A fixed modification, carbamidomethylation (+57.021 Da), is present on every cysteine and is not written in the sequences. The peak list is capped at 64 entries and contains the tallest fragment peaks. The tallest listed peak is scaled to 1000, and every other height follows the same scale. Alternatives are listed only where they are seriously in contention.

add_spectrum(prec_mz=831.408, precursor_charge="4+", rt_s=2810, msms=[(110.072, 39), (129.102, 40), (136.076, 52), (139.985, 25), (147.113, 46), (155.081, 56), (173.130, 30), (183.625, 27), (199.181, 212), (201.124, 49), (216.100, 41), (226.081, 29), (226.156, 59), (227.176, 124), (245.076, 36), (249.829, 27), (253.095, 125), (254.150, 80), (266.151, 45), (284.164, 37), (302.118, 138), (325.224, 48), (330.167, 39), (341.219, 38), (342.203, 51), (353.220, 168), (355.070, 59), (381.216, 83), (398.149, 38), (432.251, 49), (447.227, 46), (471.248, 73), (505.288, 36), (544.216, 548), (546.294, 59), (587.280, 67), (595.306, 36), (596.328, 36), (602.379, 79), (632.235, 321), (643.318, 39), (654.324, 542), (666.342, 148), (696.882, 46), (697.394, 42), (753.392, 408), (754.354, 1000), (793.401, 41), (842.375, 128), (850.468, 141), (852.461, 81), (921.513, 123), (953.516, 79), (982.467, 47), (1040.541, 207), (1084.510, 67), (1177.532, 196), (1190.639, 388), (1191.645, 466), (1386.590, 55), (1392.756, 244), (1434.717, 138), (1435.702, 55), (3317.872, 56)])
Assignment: HDYQPLPGM[+15.9949]SENPSVYVPGVVSTVVPDSAHK - 90%
Elemental formula: C147H224N38O48S | Calculated mass: 3321.5976 Da | Explained intensity: 57% | Cleavages seen: 10 of 30 | Protein: Splicing factor U2AF 65 kDa subunit (U2AF2, P26368) | Stretches of unproven order: H1-D2, Y3-Q4, P5-L6, P7-V17, P18-V21, P26-H30
Fragment assignments: immonium H (110.072); y1-H2O (129.102); immonium Y (136.076); y1 (147.113); int. PG (155.081); int. TV-CO (173.130); int. TV (201.124); b2 (253.095); int. VPG (254.150); int. PSV-H2O (266.151); int. PSV (284.164); int. PGM[+15.9949] (302.118); int. VPGV (353.220); b3-H2O (398.149); int. PSVY (447.227); b4 (544.216); int. PSVYV (546.294); int. PGM[+15.9949]SEN (632.235); y6 (654.324); y14(2+) (696.882); y7 (753.392); b6 (754.354); y8 (852.461); y9 (953.516); y10 (1040.541); y14 (1392.756)

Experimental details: The sample was obtained from Homo sapiens. Fragmentation by HCD.